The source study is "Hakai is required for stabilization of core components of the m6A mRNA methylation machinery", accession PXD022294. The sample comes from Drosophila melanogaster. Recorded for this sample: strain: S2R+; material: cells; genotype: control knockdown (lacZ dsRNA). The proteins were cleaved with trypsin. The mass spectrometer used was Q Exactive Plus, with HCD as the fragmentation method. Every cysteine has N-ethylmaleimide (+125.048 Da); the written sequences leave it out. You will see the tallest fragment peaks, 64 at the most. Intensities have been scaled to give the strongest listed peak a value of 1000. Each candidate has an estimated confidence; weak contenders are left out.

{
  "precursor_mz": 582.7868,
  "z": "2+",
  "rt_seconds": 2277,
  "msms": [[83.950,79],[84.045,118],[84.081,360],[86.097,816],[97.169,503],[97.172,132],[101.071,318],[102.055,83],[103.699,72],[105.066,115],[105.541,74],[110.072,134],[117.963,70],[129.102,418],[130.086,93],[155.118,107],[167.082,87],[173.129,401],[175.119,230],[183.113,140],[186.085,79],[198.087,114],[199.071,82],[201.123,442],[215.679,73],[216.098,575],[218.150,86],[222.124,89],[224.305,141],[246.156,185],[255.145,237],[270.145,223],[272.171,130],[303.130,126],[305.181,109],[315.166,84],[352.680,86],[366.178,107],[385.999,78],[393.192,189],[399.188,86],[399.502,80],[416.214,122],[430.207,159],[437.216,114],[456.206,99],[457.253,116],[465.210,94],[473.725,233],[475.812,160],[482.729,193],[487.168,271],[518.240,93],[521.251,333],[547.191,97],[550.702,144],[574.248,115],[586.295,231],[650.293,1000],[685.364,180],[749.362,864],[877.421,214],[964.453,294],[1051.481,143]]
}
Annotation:
y1: 175.12
y2: 246.16
y3: 393.19
y4: 521.25
y5: 650.29
y6: 749.36
y7: 877.42
y8: 964.45
y8^2+: 482.73
y9: 1051.48
b2: 201.12
b4: 416.21
y4-CH4SO: 457.25
y5-CH4SO: 586.30
y6-CH4SO: 685.36
y6-H2O^2+: 366.18
y7-H2O^2+: 430.21
y8-H2O^2+: 473.73
b2-H2O: 183.11
b3-H2O: 270.15
b4-NH3: 399.19
a2: 173.13
int. SQ-H2O: 198.09
int. SQ: 216.10
int. SSQ: 303.13
int. SQV: 315.17
immonium E-H2O: 84.05
immonium L/I: 86.10
immonium Q: 101.07
immonium E: 102.06
Likeliest peptide: LSSQVEQM[+15.9949]AR - near certain, 99%
Mods: oxidation on M8 | Molecular formula: C46H81N15O18S | Calculated monoisotopic mass: 1163.5605 Da | Share of listed intensity explained: 64% | Bonds covered: 9 of 9 | Measured neutral mass: 1163.559 Da